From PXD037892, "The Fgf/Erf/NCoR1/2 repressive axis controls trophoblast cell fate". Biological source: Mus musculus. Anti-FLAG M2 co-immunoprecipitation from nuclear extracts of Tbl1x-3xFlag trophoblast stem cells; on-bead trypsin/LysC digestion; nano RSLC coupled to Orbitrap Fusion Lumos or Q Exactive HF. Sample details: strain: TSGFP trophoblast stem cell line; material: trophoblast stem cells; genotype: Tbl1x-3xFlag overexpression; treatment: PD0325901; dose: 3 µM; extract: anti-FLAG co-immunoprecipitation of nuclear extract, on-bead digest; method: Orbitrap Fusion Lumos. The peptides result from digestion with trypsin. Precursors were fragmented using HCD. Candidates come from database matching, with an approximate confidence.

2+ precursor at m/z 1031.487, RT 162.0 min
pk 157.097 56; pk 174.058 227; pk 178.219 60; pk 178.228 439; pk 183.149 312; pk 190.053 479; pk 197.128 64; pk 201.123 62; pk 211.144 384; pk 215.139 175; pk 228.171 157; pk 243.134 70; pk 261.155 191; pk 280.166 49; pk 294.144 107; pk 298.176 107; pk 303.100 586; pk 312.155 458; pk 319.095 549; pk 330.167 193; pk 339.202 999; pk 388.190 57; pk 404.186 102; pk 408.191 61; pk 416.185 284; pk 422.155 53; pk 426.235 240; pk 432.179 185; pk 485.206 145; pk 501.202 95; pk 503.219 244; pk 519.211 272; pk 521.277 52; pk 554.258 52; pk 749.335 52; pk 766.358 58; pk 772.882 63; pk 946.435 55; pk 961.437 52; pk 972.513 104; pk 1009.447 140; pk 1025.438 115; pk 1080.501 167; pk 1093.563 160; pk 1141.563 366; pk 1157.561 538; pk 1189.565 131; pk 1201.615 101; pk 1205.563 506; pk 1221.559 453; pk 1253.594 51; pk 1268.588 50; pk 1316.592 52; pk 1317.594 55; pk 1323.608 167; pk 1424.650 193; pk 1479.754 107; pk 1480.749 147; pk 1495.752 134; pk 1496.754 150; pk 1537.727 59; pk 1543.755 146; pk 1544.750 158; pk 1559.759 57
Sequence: [Acetyl]-M[Oxidation]ELSPLQPVNENMLM[Oxidation]NK
Certainty: confident, 99%
PTMs: acetylation on the N-terminus, oxidation on M1 and oxidation on M15
Share of listed intensity explained: 48%
Bonds covered: 10 of 16
From protein: DNA topoisomerase 2-alpha (Top2a, Q01320)
Location: 1-17
Measured neutral mass: 2060.959 Da
Ion assignments:
y(2): 261.155
y(3): 408.191
y(4): 521.277
y(6): 766.358
y(8): 1009.447
y(10): 1205.563
y(13): 1543.755
b(1): 190.053
b(2): 319.095
b(3): 432.179
b(4): 519.211
y(6)-NH3: 749.335
y(10)-CH4SO: 1141.563
y(11)-NH3: 1316.592
y(13)-CH4SO: 1479.754
b(4)-H2O: 501.202
a(3): 404.186
int(LSP-H2O): 280.166
int(LSP): 298.176
int(ELS-H2O): 312.155
int(ELS): 330.167
int(PLQ): 339.202
int(SPLQ): 426.235
int(PVNEN): 554.258
y(11)-NH3 isotope: 1317.594
y(13)-CH4SO isotope: 1480.749
y(13) isotope: 1544.750